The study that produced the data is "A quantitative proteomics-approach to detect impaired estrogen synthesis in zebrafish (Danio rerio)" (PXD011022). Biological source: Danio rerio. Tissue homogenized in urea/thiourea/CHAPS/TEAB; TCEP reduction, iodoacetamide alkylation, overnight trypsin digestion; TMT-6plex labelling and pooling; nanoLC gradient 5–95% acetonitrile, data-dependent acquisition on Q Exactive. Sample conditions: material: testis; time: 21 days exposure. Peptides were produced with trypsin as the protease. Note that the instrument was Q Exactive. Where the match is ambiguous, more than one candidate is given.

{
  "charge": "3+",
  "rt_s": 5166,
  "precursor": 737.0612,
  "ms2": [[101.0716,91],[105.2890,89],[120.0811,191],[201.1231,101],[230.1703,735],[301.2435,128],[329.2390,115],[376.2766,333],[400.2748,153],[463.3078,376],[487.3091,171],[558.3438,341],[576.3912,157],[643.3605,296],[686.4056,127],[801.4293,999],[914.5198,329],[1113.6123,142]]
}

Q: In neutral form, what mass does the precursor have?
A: It is 2208.162 Da, since (m/z − 1.00728) × 3 gives that value.

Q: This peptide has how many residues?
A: The peptide has 16 residues.

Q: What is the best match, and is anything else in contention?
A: [TMT6plex]-VASAQDLQAFEDELSK[TMT6plex] (0.99)

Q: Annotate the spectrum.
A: 801.4293 b6 | 230.1703 intact tag | 463.3078 y2 | 558.3438 b4 | 376.2766 y1 | 914.5198 b7 | 120.0811 imm(F) | 487.3091 b3 | 576.3912 y3 | 400.2748 b2 | 1113.6123 b9 | 301.2435 a1 | 686.4056 b5 | 329.2390 b1 | 201.1231 int(LS) | 101.0716 imm(Q)

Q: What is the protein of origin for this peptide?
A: Phospholipase A-2-activating protein (plaa, Q7SXM2), residues 304 to 319.

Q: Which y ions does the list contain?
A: y1, y2 and y3.

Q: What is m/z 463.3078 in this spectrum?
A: Peak m/z 463.3078 -> y2: the last 2 residues (SK), charge 1+.

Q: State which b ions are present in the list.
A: b1, b2, b3, b4, b5, b6, b7 and b9.